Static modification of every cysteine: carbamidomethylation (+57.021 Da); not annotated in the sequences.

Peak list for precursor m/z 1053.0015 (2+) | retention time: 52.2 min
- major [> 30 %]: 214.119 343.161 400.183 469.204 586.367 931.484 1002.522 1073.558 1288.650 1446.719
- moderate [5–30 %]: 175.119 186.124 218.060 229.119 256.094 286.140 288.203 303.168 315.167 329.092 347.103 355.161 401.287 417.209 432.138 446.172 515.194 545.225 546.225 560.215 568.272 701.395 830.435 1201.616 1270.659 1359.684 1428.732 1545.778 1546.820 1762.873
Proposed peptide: [+43.0058]-AVEGCVSASQAATEDGQLLR
Probability correct: 0.99
Modifications: carbamylation on the N-terminus
Elemental formula: C84H141N27O34S
Calculated mass: 2103.9855 Da
Precursor error: +1.4 ppm
Matched intensity: 79%
Source protein: Talin-1 (TLN1, Q9Y490)
Order not shown by the fragments: A1-V2, G16-Q17
Annotated peaks:
ion	m/z
y1	175.119
a2	186.124
b2	214.119
internal GC	218.060
internal VE	229.119
internal VEG	286.140
y2	288.203
a3	315.167
internal EGC-H2O	329.092
b3	343.161
internal EGC	347.103
b4	400.183
y3	401.287
internal VEGC	446.172
b5	560.215
y5	586.367
y6	701.395
y7	830.435
y8	931.484
y9	1002.522
y10	1073.558
y11	1201.616
y12	1288.650
y13	1359.684
y14	1446.719
y15	1545.778

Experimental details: The specimen is from Homo sapiens. Conditions of this sample: clinical group: histologically normal; time: adult; material: monocytes; extract: basic reversed-phase peptide fractionation; method: basic reversed-phase fractionation, LTQ Orbitrap Elite; fraction: 23. The proteins had been digested by trypsin. Fragmentation by HCD.